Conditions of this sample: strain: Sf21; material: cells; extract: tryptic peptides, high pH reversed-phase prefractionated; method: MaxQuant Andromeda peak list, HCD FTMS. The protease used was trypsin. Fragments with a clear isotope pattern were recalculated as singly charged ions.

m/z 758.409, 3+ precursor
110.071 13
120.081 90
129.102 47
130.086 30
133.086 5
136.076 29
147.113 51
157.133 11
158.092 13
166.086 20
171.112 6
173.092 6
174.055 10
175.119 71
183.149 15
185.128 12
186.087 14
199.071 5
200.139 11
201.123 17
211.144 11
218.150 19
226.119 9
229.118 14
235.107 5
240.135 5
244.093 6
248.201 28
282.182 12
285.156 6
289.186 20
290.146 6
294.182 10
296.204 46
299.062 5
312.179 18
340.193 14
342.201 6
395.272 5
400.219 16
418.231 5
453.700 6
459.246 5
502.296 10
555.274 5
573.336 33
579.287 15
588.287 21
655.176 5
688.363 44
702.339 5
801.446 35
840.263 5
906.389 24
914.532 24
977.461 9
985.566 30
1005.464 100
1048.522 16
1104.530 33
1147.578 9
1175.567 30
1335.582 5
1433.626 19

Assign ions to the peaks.
y1 +R 175.12, y2 +D 290.15, y4 +IV 502.30, y5 +A 573.34, y6 +D 688.36, y7 +L 801.45, y8 +L 914.53, y9 +A 985.57, b6 579.29, b9 +PDD 906.39, b9(2+) 453.70, b10 +V 1005.46, b11 +V 1104.53, b12 +A 1175.57, b12(2+) 588.29, y1-NH3 158.09, a10 977.46, a12 1147.58, AL-CO internal 157.13, VA internal 171.11, AL internal 185.13, LD-CO internal 201.12, LD internal 229.12, LLD internal 342.20, imm(H) 110.07

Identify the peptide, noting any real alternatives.
AALAHDPDDVVALALLDAIVDR
How sure: secure